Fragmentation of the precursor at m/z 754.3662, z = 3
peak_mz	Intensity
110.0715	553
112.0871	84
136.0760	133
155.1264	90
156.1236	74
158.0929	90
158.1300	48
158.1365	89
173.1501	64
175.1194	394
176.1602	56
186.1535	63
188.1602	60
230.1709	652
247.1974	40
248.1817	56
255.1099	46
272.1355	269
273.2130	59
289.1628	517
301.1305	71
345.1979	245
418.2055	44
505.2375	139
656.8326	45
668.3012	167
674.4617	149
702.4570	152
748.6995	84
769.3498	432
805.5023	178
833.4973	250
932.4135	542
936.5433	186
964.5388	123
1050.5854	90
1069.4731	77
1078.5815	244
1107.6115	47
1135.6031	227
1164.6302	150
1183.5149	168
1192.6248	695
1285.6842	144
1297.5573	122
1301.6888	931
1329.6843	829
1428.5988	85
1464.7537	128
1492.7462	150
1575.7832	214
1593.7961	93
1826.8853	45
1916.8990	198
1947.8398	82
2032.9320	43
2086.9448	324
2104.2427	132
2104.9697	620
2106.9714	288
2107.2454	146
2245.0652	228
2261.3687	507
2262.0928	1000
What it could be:
- [TMT6plex]-DK[TMT6plex]MMNGGHYTYSENR (99%)
Modified residues: a TMT 6/10/11-plex tag on the N-terminus and a TMT 6/10/11-plex tag on K2; Chemical formula: C90[13C]8H151N25[15N]2O30S2; Calculated monoisotopic mass: 2260.0771 Da; Mass error: -0.1 ppm; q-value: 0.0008; Protein match: Parkinson disease protein 7 (PARK7, Q99497); Location: 131-145; Species: Homo sapiens; Measured neutral mass: 2260.077 Da
Peaks accounted for: immonium H = 110.0715, immonium R-NH3 = 112.0871, immonium Y = 136.0760, y1-NH3 = 158.0929, y1 = 175.1194, tag ion = 230.1709, y2-NH3 = 272.1355, y2 = 289.1628, internal HY = 301.1305, b1 = 345.1979, y3 = 418.2055, y4 = 505.2375, b8-NH3(2+) = 656.8326, y5 = 668.3012, a2 = 674.4617, b2 = 702.4570, prec-NH3(3+) = 748.6995, y6 = 769.3498, a3 = 805.5023, b3 = 833.4973, y7 = 932.4135, a4 = 936.5433, b4 = 964.5388, a5 = 1050.5854, y8 = 1069.4731, b5 = 1078.5815, a6 = 1107.6115, b6 = 1135.6031, a7 = 1164.6302, y10 = 1183.5149, b7 = 1192.6248, y11 = 1297.5573, a8 = 1301.6888, b8 = 1329.6843, y12 = 1428.5988, a9 = 1464.7537, b9 = 1492.7462, b10-H2O = 1575.7832, b10 = 1593.7961, y14 = 1916.8990

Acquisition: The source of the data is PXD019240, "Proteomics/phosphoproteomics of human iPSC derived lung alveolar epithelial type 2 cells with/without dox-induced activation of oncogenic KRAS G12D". Sample from Homo sapiens. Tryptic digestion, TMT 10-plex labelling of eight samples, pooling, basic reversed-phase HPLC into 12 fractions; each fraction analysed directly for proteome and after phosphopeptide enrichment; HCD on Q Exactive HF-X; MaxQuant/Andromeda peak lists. Experimental condition: strain: iPSC line with NKX2-1 GFP and SFTPC tdTomato reporters; material: iPSC-derived alveolar epithelial type 2 cells; genotype: doxycycline-inducible KRAS G12D in AAVS1; extract: whole proteome; tmt mix: doxycycline vs vehicle. Protease for the digest: trypsin. Acquisition was done on Q Exactive HF-X. Fragment m/z values are singly charged equivalents where a charge could be assigned, and as recorded otherwise.